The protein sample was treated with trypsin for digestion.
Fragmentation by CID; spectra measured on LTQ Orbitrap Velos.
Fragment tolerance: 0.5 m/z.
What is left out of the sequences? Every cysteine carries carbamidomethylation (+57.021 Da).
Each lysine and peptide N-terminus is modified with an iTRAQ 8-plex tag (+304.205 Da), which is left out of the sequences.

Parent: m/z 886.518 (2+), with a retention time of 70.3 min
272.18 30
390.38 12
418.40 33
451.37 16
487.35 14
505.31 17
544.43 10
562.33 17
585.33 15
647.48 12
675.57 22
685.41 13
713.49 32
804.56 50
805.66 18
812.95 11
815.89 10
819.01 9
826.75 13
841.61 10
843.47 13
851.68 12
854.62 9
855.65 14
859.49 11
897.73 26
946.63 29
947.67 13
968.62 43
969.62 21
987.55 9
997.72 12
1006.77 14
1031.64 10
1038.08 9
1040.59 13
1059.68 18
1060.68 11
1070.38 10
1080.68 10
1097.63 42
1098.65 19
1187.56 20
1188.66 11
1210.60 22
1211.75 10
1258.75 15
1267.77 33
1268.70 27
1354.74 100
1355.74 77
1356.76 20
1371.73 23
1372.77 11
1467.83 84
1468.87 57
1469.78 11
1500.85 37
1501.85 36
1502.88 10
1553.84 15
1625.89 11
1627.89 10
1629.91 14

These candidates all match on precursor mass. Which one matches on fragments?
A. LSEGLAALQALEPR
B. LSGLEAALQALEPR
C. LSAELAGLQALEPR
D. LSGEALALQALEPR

(B)
How many b and y ions does each candidate match? 17 for A, 21 for B, 14 for C and 17 for D.

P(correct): 0.90
Interpreted peaks:
m/z 272.18: y2
m/z 390.38: a1
m/z 418.40: b1
m/z 487.35: b2-H2O
m/z 505.31: b2
m/z 544.43: b3-H2O
m/z 562.33: b3
m/z 585.33: y5
m/z 647.48: a4
m/z 675.57: b4
m/z 713.49: y6
m/z 804.56: b5
m/z 805.66: b5 M+1
m/z 946.63: b7
m/z 947.67: b7 M+1
m/z 968.62: y9
m/z 969.62: y9 M+1
m/z 1059.68: b8
m/z 1060.68: b8 M+1
m/z 1097.63: y10
m/z 1098.65: y10 M+1
m/z 1210.60: y11
m/z 1211.75: y11 M+1
m/z 1258.75: b10
m/z 1267.77: y12
m/z 1268.70: y12 M+1
m/z 1354.74: y13
m/z 1355.74: y13 M+1
m/z 1371.73: b11
m/z 1372.77: b11 M+1
m/z 1500.85: b12
m/z 1501.85: b12 M+1